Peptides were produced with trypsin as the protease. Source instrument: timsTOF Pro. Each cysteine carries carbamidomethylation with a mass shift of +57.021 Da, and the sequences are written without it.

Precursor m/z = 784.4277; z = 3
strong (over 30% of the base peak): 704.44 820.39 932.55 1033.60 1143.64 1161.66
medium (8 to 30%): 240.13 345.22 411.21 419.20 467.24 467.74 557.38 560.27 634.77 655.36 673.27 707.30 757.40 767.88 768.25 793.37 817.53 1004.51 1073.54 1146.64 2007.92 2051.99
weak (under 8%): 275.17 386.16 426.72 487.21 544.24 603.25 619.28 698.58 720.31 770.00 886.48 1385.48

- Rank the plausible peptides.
  IM(+15.99)GEPYLLASVQTDLFLVGLR - almost certain

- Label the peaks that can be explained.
  557.38 is y5; 704.44 is y6; 817.53 is y7; 932.55 is y8; 1033.60 is y9; 1161.66 is y10; 544.24 is b5; 707.30 is b6; 820.39 is b7; 1004.51 is b9; 1143.64 is y10-18; 1073.54 is b10-18